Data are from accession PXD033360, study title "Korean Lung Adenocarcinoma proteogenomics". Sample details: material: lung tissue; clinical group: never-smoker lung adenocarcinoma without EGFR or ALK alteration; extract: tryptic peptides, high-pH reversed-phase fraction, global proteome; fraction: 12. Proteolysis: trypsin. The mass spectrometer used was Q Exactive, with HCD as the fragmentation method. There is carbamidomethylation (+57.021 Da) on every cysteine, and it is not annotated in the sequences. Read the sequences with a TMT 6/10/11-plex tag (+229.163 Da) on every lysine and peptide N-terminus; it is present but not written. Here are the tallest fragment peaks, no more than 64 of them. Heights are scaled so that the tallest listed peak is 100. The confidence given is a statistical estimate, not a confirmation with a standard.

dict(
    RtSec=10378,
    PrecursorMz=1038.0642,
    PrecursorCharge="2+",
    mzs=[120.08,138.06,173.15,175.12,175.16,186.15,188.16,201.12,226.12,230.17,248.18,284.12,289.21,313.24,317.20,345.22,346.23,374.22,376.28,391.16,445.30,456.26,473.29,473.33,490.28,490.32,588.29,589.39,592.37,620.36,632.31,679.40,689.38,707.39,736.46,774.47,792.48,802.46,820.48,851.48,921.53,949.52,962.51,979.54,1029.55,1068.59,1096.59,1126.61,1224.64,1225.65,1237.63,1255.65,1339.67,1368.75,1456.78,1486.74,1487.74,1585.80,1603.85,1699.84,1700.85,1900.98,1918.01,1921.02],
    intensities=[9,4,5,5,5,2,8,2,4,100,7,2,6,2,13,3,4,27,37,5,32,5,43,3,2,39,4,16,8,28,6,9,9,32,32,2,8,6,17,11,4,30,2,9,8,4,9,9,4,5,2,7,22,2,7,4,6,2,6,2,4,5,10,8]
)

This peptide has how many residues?
Number of residues: 14.

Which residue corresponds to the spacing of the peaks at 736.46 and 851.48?
The difference is 115.02, which corresponds to aspartate (D), residue mass 115.03.

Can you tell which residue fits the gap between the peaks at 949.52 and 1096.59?
Delta = 147.07; match: phenylalanine (F) (residue mass 147.07).

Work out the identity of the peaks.
- y1, 376.28
- y2, 490.32
- y3, 589.39
- y4, 736.46
- y5, 851.48
- y6, 979.54
- y7, 1126.61
- y8, 1255.65
- b1, 317.20
- b2, 374.22
- b3, 473.29
- b4, 620.36
- b5, 707.39
- b6, 820.48
- b7, 949.52
- b8, 1096.59
- b9, 1224.64
- b10, 1339.67
- b11, 1486.74
- b12, 1585.80
- b13, 1699.84
- y6-NH3, 962.51
- y8-H2O, 1237.63
- b5-H2O, 689.38
- b6-H2O, 802.46
- a1, 289.21
- a2, 346.23
- a3, 445.30
- a4, 592.37
- a5, 679.40
- a6, 792.48
- a7, 921.53
- a8, 1068.59
- parent-NH3^2, 1029.55
- internal SL, 201.12
- internal FQD, 391.16
- imm F, 120.08
- tag ion, 230.17
- b9+i, 1225.65
- b11+i, 1487.74

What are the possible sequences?
SGVFSLEFQDFVNK (prob. 99%)

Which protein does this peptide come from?
Dual specificity mitogen-activated protein kinase kinase 1 (MAP2K1, Q02750), residues 327 to 340.

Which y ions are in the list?
y1, y2, y3, y4, y5, y6, y7 and y8.

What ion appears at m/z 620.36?
That peak, m/z 620.36, is b4: the first 4 residues (SGVF), charge 1+.